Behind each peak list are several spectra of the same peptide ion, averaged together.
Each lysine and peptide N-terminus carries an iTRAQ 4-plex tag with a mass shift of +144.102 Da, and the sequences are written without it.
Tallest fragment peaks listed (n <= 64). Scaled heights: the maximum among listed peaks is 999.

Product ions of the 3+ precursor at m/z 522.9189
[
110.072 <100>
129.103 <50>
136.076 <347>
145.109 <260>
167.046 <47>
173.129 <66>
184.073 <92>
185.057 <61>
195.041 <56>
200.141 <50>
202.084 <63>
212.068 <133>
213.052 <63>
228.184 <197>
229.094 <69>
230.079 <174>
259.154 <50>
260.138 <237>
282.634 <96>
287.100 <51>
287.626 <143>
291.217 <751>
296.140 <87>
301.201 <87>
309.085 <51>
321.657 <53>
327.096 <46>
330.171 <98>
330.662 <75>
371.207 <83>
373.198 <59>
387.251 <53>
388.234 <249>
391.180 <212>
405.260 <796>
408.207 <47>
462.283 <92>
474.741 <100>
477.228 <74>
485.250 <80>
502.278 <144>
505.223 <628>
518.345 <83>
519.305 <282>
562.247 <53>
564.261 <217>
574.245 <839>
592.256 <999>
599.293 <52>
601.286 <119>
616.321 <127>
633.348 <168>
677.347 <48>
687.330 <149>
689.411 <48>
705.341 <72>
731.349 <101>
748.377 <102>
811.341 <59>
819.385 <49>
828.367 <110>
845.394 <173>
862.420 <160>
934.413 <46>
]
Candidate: DMNSINDNNNK - 0.99
Modified residues: only the fixed ones | Formula: C56[13C]6H103N19[15N]2O24S | Monoisotopic mass: 1565.7348 Da | Bond coverage: 10 of 10
Interpreted peaks:
y1 291.22
y2 405.26
y3 519.31
y4 633.35
y5 748.38
y6 862.42
b1 260.14
b2 391.18
b3 505.22
b4 592.26
b5 705.34
b6 819.39
b7 934.41
y2-H2O 387.25
y2-NH3 388.23
y3-NH3 502.28
y4-NH3 616.32
y5-NH3 731.35
y6-NH3 845.39
b4-H2O 574.25
b5-H2O 687.33
a3 477.23
a4 564.26
a5 677.35
NS-H2O internal 184.07
NS internal 202.08
NN internal 229.09
ND internal 230.08
cleaved tag 145.11

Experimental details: Organism of origin: Plasmodium falciparum. Fragmentation = HCD.